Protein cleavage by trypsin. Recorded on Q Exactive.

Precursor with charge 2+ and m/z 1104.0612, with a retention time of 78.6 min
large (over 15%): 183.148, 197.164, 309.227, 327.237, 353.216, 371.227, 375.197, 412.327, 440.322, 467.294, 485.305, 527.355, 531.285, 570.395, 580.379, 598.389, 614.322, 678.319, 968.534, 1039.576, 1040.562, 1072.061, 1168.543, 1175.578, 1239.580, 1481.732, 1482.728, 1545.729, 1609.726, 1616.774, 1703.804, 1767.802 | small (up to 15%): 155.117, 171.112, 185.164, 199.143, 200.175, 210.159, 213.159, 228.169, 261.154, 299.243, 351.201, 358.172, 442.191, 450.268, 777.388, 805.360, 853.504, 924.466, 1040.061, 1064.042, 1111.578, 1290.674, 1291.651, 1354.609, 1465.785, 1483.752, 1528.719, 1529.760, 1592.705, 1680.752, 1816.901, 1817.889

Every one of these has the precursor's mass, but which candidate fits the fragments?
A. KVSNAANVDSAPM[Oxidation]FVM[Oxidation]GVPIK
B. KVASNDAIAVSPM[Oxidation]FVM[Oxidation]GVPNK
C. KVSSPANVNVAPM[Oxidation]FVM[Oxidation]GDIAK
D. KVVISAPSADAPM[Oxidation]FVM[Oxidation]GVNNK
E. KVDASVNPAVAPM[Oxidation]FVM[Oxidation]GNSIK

Pick D, KVVISAPSADAPM[Oxidation]FVM[Oxidation]GVNNK.

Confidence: secure
Assigned peaks:
185.164,int VI-CO
199.143,int VV
200.175,a2+
210.159,b2-H2O+
213.159,int VI
228.169,b2+
261.154,y2+
299.243,a3+
309.227,b3-H2O+
327.237,b3+
358.172,y3-NH3+
371.227,int VISA
375.197,y3+
412.327,a4+
440.322,b4+
442.191,int PSADA
527.355,b5+
531.285,y5+
570.395,a6+
580.379,b6-H2O+
598.389,b6+
614.322,y6-CH4SO+
678.319,y6+
777.388,y7+
805.360,y15++
853.504,b9+
924.466,y8+
968.534,b10+
1039.576,b11+
1072.061,precursor-CH4SO++
1168.543,y10+
1175.578,y11-CH4SO+
1239.580,y11+
1354.609,y12+
1545.729,y15-CH4SO+
1592.705,y15-NH3+
1609.726,y15+
1616.774,y16-CH4SO+
1680.752,y16+
1703.804,y17-CH4SO+
1767.802,y17+